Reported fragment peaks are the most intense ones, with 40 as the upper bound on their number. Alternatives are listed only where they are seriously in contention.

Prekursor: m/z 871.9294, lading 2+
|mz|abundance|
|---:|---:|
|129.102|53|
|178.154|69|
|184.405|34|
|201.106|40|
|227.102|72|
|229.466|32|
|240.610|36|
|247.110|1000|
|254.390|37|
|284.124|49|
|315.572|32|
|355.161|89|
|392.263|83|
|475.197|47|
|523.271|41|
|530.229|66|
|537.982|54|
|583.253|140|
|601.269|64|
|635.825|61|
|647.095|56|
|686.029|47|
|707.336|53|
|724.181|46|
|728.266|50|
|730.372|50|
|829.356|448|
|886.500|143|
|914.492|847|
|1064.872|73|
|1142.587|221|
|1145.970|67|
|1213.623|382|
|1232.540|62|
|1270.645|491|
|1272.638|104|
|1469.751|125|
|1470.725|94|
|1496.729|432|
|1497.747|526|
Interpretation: TPMLMRALPMAGPEPM (confidence 90%)
Chemical formula: C75H127N19O20S4 | Error: +3.1 ppm | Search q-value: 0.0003 | Residues whose order the peaks leave open: T1-R6, A7-L8, P9-M10, P13-E14, P15-M16
Fragment matches:
- y2, 247.110
- y5, 530.229
- y6, 601.269
- y8, 829.356
- b6, 730.372
- b8, 914.492
- b10, 1142.587
- b11, 1213.623
- b12, 1270.645
- b12(2+), 635.825
- b14, 1496.729
- y6-H2O, 583.253
- a8, 886.500
- int(PE), 227.102
- int(GPE), 284.124
- int(AGPE), 355.161

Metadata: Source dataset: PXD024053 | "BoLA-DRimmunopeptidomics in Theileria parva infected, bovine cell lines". Species: Bos taurus. The peptides were analyzed without enzymatic digestion.